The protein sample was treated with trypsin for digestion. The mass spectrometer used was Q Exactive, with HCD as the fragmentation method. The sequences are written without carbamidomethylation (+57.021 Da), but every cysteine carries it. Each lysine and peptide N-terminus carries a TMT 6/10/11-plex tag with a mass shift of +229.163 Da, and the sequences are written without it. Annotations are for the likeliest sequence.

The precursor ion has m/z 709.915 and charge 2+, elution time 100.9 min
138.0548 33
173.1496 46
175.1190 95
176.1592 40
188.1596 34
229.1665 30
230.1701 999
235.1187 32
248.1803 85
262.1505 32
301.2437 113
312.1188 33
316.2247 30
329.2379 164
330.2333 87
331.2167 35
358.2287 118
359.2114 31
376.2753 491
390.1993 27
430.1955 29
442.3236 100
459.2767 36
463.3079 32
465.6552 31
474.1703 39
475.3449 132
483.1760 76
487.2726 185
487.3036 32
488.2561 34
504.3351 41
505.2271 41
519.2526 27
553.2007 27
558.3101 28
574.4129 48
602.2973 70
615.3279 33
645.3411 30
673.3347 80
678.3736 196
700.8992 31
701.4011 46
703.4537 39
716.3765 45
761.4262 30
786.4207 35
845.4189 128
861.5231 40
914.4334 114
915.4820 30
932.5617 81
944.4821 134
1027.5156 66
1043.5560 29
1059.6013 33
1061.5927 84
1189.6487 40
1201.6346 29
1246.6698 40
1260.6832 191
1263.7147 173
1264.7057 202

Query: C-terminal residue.
Lysine, written K.

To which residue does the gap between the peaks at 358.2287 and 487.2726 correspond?
Gap of 129.0439 observed, consistent with residue mass 129.0426 for glutamate (E).

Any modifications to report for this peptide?
No, none.

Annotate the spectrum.
y(1) = 376.28, y(2) = 475.34, y(3) = 574.41, y(4) = 703.45, y(6) = 861.52, y(7) = 932.56, y(8) = 1061.59, b(1) = 358.23, b(2) = 487.27, b(3) = 558.31, b(4) = 615.33, b(5) = 716.38, b(6) = 845.42, b(7) = 944.48, b(8) = 1043.56, a(1) = 330.23, a(2) = 459.28, precursor-NH3 2+ = 701.40, tag ion = 230.17

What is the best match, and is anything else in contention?
QEAGTEVVK (0.99)

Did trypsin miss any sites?
Zero missed sites.